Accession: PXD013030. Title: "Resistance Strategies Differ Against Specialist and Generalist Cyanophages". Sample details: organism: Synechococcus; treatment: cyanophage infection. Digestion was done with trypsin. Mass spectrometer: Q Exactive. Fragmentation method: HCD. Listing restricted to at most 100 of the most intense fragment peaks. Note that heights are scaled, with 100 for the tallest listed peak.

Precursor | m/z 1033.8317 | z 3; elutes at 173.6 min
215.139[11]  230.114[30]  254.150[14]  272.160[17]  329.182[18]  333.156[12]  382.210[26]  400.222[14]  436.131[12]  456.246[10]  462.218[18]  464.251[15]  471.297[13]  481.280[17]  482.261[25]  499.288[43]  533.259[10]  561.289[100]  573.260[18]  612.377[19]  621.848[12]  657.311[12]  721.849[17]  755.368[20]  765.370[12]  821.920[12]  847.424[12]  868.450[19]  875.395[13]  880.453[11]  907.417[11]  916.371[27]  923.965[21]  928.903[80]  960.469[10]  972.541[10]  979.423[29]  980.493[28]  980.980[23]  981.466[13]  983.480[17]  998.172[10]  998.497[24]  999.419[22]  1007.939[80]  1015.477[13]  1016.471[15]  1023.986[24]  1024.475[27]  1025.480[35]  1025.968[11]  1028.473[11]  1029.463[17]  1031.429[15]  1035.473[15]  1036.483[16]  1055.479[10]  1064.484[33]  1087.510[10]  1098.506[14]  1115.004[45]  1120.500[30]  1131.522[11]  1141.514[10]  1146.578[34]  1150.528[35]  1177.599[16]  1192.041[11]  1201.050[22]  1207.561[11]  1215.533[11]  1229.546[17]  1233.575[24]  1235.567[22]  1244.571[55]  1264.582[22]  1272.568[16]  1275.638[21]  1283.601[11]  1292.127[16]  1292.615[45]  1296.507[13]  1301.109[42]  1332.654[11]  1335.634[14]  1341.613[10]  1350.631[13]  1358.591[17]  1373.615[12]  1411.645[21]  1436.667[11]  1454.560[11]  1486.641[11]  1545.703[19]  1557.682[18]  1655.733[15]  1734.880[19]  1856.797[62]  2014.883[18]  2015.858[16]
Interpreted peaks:
215.139 internal-LT
230.114 internal-TQ
254.150 b_3-18
272.160 b_3
329.182 internal-TQV
382.210 b_4-18
400.222 b_4
471.297 a_5
481.280 b_5-18
482.261 b_5-17
499.288 b_5
561.289 y_5
612.377 b_6
755.368 y_6
868.450 y_7
928.903 y_16^2
972.541 b_10
979.423 y_17^2
983.480 y_8
999.419 y_18-17^2
1007.939 y_18^2
1055.479 y_19-18^2
1064.484 y_19^2
1098.506 y_9
1115.004 y_20^2
1141.514 y_21-18^2
1150.528 y_21^2
1192.041 y_22-18^2
1201.050 y_22^2
1229.546 y_10
1235.567 y_23-18^2
1244.571 y_23^2
1292.615 y_24-17^2
1301.109 y_24^2
1341.613 y_25-18^2
1350.631 y_25^2
1358.591 y_11
1486.641 y_12
1557.682 y_13
1856.797 y_16
2014.883 y_18
Potential peptides: {"GLTQVLSTATLGTPSDAQEMDDLH[+57.0215]PSTEK": "90%"}
Molecular formula: C129H211N35O51S | Monoisotopic mass: 3098.4714 Da | Error: +0.6 ppm | Intensity explained: 54% | Cleavages seen: 20 of 28 | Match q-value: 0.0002 | Observed mass: 3098.473 Da